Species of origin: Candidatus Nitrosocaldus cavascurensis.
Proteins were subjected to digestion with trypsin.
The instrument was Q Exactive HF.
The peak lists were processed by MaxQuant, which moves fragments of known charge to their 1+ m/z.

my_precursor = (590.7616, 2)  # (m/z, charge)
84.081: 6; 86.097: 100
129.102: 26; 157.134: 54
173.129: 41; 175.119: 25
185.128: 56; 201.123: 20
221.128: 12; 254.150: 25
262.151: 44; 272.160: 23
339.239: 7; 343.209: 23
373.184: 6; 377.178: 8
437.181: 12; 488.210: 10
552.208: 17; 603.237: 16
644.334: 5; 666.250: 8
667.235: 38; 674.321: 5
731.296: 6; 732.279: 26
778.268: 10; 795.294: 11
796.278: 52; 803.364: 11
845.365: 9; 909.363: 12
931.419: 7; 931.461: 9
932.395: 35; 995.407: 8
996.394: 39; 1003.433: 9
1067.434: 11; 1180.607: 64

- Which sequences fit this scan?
  LASLEN(+0.98)DM(+15.99)DR
Est. probability: 0.99
Other contenders: none

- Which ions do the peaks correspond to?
  y1 +R at 175.119, y3 +M(+15.99)D at 437.181, y4 +D at 552.208, y5 +N(+0.98) at 667.235, y6 +E at 796.278, y7 +L at 909.363, y8 +S at 996.394, y9 +A at 1067.434, b2 +LA at 185.128, b3 +S at 272.160, y3-CH4SO at 373.184, y4-CH4SO at 488.210, y5-CH4SO at 603.237, y6-CH4SO at 732.279, y6-H2O at 778.268, y7-CH4SO at 845.365, y8-CH4SO at 932.395, y9-CH4SO at 1003.433, b3-H2O at 254.150, a2 at 157.134, internal SL-CO at 173.129, internal SL at 201.123, imm L/I at 86.097

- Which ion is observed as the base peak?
  That's imm L/I at m/z 86.097, in other words the immonium ion of leucine or isoleucine.

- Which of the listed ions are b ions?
  b2 and b3.